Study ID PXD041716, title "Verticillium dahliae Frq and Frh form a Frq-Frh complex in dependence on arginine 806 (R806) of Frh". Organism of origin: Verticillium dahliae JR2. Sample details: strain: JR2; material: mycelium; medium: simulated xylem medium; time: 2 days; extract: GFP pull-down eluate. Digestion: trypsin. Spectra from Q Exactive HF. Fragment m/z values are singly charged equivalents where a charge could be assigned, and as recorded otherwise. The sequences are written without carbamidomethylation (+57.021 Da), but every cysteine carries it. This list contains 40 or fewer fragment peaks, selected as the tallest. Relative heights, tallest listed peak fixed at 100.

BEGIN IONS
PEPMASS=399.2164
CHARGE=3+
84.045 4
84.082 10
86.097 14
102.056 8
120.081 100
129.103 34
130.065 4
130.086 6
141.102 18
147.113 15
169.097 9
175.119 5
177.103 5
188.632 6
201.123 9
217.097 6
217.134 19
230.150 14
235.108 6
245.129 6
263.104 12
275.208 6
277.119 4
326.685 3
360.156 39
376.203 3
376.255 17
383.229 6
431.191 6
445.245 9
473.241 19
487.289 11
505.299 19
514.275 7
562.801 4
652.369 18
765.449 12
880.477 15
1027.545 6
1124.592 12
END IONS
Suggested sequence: APFDLFETKK
Conf.: very strong
Calculated mass: 1194.6285 Da
Error: -0.9 ppm
Bond coverage: 9 of 9
Peak identities:
immonium F 120.08
int. PFD 360.16
y1-H2O 129.10
y4 505.30
int. PFDL 473.24
int. PF-CO 217.13
y5 652.37
a2 141.10
y3 376.26
y7 880.48
y1 147.11
immonium L/I 86.10
int. TK 230.15
y6 765.45
y9 1124.59
int. FD 263.10
y4-H2O 487.29
immonium K-NH3 84.08
b2 169.10
immonium E 102.06
y8 2+ 514.28
y2 275.21
y8 1027.55
y3 2+ 188.63
b4 431.19
y1-NH3 130.09
int. PF 245.13
int. FD-CO 235.11
y6 2+ 383.23
y9 2+ 562.80
immonium E-H2O 84.05
int. FE 277.12
y5 2+ 326.69